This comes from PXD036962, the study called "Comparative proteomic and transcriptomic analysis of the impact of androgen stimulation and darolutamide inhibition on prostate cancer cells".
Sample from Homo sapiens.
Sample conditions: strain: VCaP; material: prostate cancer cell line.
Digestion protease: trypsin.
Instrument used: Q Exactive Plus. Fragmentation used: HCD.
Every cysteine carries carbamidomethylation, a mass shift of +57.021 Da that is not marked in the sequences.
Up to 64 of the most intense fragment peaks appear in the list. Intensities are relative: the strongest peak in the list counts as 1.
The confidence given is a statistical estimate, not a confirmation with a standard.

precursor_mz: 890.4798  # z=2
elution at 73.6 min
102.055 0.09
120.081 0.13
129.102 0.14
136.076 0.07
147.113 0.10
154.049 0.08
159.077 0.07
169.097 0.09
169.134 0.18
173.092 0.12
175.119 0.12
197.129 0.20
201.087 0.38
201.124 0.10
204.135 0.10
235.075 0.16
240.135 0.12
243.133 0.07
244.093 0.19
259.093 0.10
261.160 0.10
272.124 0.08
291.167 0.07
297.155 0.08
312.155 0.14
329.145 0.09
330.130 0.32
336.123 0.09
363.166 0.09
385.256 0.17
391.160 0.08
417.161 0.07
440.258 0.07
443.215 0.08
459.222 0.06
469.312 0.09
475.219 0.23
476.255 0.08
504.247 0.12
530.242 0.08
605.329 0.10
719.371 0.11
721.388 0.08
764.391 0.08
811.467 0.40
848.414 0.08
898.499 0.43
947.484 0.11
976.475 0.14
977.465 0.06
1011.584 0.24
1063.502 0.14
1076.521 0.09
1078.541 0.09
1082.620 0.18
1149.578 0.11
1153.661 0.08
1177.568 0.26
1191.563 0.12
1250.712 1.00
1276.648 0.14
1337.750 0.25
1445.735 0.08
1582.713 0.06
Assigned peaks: immonium E 102.055, int(PA) 169.097, a2 173.092, y1 175.119, b2 201.087, int(LS) 201.124, int(PAA) 240.135, int(EL) 243.133, int(EE) 259.093, int(SPS) 272.124, b3 330.130, y3 385.256, b4 443.215, b5 530.242, y7 811.467, y8 898.499, y9 1011.584, y10 1082.620, y11 1153.661, y12 1250.712, y13 1337.750
Proposed peptide: AEELSPAALSPSLEPIR
Probability correct: 99%
Calculated monoisotopic mass: 1778.9414 Da
Error: +2.0 ppm
Intensity explained: 49%
From protein: Rho guanine nucleotide exchange factor 5 (ARHGEF5, Q12774)
Location: 441-457
Species: Homo sapiens
Observed mass: 1778.945 Da
Likely interfering peptide: GADFLVTEVENGGSLGSK [z=2] - y1 147.113, b3 244.093, y3 291.167, b4 391.160, b5 504.247, y7 605.329, y8 719.371, y9 848.414, y10 947.484, y11 1076.521, y12 1177.568